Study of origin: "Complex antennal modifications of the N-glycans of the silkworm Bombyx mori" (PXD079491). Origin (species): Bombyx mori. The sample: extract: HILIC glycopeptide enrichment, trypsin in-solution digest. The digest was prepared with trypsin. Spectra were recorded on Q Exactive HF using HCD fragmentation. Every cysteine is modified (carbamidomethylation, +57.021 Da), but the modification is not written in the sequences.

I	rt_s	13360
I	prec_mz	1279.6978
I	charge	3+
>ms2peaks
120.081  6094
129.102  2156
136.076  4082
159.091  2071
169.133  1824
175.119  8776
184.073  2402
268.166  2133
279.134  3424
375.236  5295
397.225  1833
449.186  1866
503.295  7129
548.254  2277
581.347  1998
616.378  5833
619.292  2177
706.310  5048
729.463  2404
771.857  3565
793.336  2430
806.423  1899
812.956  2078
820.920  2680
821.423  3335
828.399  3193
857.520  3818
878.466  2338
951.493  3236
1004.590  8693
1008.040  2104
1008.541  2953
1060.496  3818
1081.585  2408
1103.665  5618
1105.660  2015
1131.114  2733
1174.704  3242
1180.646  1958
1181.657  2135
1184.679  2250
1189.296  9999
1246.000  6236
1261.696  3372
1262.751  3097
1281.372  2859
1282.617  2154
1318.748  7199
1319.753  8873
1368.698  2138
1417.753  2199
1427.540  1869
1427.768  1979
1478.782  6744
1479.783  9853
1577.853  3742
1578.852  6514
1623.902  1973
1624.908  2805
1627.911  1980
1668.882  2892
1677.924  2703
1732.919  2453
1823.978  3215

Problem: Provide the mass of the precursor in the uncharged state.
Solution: 3836.072 Da, found by subtracting 1.00728 from the m/z and multiplying the difference by 3.

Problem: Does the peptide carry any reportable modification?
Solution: No modifications to list.

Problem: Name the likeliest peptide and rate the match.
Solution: EKEDQYPVAPWLLALFIFVVCGSAVFQIIQSIR
Match probability: 99%

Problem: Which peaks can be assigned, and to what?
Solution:
120.081: imm. F
136.076: imm. Y
159.091: imm. W
175.119: y1
268.166: int. PVA
375.236: y3
397.225: int. PWL
503.295: y4
581.347: int. PWLLA
616.378: y5
729.463: y6
793.336: b6
820.920: b14^2
821.423: b14^2 isotope
857.520: y7
1004.590: y8
1060.496: b9
1103.665: y9
1174.704: y10
1318.748: y12
1319.753: y12 isotope
1478.782: y13
1479.783: y13 isotope
1577.853: y14
1578.852: y14 isotope
1823.978: y16

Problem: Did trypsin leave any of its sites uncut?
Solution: 1; cleavage was missed after K2.